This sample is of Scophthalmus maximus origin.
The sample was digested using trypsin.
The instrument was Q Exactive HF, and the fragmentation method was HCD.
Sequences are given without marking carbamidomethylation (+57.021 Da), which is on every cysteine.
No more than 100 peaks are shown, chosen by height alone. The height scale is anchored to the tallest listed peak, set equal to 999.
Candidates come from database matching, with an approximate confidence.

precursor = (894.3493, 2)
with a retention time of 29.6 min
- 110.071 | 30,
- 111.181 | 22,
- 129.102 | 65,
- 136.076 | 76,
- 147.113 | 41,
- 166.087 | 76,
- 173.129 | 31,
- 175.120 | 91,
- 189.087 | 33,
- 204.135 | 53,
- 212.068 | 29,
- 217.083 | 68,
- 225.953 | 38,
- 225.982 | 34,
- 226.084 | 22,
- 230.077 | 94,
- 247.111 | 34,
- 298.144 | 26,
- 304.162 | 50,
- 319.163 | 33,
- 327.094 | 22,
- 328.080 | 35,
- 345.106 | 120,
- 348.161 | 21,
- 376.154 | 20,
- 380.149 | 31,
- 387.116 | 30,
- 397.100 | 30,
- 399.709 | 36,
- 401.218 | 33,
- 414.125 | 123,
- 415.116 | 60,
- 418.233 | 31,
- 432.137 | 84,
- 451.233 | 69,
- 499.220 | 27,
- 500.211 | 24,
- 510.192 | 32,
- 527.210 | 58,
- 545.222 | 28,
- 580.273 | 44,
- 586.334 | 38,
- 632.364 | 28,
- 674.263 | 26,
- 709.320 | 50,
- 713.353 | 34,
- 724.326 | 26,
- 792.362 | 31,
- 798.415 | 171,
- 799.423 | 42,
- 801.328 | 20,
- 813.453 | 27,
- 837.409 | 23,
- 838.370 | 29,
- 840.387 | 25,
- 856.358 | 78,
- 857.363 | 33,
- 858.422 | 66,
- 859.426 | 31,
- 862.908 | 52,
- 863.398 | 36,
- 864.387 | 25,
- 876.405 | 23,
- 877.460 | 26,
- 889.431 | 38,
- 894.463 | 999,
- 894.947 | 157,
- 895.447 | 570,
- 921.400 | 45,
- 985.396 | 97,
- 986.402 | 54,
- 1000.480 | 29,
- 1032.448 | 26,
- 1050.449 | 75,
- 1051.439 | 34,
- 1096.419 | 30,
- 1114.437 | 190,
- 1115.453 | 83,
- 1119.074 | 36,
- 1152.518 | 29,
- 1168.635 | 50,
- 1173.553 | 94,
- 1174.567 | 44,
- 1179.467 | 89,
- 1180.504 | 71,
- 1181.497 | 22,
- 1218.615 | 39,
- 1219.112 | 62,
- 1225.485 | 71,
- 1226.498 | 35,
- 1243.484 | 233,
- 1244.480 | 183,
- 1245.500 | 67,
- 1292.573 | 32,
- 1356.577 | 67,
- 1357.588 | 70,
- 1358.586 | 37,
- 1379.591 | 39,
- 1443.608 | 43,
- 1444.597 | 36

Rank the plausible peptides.
DNDSLEEEM(ox)EEFER (confidence 0.99)

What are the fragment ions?
175.120	y1
304.162	y2
451.233	y3
580.273	y4
709.320	y5
856.358	y6
985.396	y7
1114.437	y8
1243.484	y9
1356.577	y10
1443.608	y11
230.077	b2
345.106	b3
432.137	b4
545.222	b5
674.263	b6
921.400	y7-CH4SO
1096.419	y8-H2O
1225.485	y9-H2O
1292.573	y10-CH4SO
212.068	b2-H2O
327.094	b3-H2O
328.080	b3-NH3
414.125	b4-H2O
415.116	b4-NH3
527.210	b5-H2O
857.363	y6 isotope
986.402	y7 isotope
1226.498	y9-H2O isotope
1244.480	y9 isotope
1357.588	y10 isotope
1358.586	y10 2nd isotope